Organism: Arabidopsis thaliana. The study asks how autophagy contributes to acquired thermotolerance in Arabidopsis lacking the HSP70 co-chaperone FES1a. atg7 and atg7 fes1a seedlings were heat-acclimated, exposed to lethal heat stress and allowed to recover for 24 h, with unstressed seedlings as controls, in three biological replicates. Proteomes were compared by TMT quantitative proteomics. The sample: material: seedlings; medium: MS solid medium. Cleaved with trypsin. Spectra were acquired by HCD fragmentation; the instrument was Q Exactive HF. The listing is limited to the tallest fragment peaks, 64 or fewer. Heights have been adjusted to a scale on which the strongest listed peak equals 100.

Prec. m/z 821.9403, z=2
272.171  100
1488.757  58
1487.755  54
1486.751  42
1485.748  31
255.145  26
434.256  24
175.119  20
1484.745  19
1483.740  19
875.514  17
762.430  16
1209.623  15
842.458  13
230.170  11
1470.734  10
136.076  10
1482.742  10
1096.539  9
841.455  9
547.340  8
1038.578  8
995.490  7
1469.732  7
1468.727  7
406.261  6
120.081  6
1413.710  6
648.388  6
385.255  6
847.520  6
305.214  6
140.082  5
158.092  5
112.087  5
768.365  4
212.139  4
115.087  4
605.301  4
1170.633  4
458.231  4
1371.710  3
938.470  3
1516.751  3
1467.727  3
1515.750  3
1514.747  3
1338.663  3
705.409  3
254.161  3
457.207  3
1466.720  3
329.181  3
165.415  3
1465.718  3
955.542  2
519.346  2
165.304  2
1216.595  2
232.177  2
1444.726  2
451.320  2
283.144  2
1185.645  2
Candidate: (+304.21)-ELTGGIYFGEPR
Certainty: high
Chemical formula: C69[13C]7H116N16[15N]2O22 | Bonds covered: 10 of 11 | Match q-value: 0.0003 | Observed mass: 1641.866 Da | Stretches of unproven order: G9-E10
Peak labels:
  175.119 y1 +R
  272.171 y2 +P
  458.231 y4 +GE
  605.301 y5 +F
  768.365 y6 +Y
  938.470 y8 +GI
  995.490 y9 +G
  1096.539 y10 +T
  1209.623 y11 +L
  434.256 b1 +(+304.21)-E
  547.340 b2 +L
  648.388 b3 +T
  705.409 b4 +G
  762.430 b5 +G
  875.514 b6 +I
  1038.578 b7 +Y
  1185.645 b8 +F
  1371.710 b10 +GE
  158.092 y1-NH3
  254.161 y2-H2O
  255.145 y2-NH3
  406.261 a1
  519.346 a2
  847.520 a6
  329.181 internal LTGG
  112.087 imm. R-NH3
  120.081 imm. F
  136.076 imm. Y
  305.214 cleaved tag